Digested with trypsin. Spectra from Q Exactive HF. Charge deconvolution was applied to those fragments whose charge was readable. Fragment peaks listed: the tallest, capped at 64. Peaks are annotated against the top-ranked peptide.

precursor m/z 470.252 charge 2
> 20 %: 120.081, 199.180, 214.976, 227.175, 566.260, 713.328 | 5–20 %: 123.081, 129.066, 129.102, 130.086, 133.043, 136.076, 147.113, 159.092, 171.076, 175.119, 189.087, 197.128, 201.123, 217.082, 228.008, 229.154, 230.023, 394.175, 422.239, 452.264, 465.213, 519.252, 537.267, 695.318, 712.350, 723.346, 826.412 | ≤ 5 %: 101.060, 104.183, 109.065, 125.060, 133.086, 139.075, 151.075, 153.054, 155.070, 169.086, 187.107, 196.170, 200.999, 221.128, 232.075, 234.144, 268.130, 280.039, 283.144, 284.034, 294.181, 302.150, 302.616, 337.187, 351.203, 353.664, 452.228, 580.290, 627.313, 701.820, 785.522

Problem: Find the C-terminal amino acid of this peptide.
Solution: Lysine, i.e. K.

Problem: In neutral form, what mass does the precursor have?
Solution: It is 938.489 Da, since (m/z − 1.00728) × 2 gives that value.

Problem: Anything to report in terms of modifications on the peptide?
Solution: Yes, the peptide bears carbamidomethylation on C6.

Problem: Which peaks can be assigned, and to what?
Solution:
147.113 y1 +K
234.144 y2 +S
394.175 y3 +C[Carbamidomethyl]
465.213 y4 +A
566.260 y5 +T
713.328 y6 +F
826.412 y7 +L
227.175 b2 +LL
129.102 y1-H2O
130.086 y1-NH3
695.318 y6-H2O
199.180 a2
232.075 int(AC[Carbamidomethyl])
120.081 Imm-F
133.043 Imm-C(cam)

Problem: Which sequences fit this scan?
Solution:
  LLFTAC[Carbamidomethyl]SK	near certain

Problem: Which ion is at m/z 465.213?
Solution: m/z 465.213 is assigned as y4, that is, the last 4 residues (ACSK), charge 1+.

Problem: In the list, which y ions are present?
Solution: y1, y2, y3, y4, y5, y6 and y7.